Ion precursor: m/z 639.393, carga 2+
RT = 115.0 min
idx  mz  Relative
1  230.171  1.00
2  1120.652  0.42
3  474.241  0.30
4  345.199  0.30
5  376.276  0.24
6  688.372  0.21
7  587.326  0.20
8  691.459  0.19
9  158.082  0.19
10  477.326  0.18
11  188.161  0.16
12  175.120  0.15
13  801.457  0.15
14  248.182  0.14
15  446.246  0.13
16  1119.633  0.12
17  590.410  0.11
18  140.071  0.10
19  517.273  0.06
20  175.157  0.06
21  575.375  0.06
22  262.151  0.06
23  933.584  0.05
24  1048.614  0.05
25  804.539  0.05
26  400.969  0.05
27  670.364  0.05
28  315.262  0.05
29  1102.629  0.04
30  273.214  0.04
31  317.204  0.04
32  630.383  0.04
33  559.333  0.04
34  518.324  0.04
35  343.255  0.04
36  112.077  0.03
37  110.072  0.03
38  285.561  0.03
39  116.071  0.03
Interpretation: (tmt)-DELTLTK(tmt)
Probability: 99%
Theoretical neutral mass: 1276.7644 Da
Share of listed intensity explained: 63%
From protein: Keratin, type I cytoskeletal 10 (KRT10, P13645)
Position in protein: 260-266
Cleavage: one end was not made by the enzyme
Stretches of unproven order: none
Identified fragments:
- 230.171: intact tag
- 317.204: a1
- 345.199: b1
- 376.276: y1
- 446.246: a2
- 474.241: b2
- 477.326: y2
- 559.333: a3
- 587.326: b3
- 590.410: y3
- 630.383: parent-18^2
- 670.364: b4-18
- 688.372: b4
- 691.459: y4
- 801.457: b5
- 804.539: y5
- 933.584: y6

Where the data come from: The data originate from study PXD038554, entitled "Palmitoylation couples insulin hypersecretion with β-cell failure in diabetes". The sample was prepared from Mus musculus. The digestion used trypsin. Acquired on Q Exactive HF.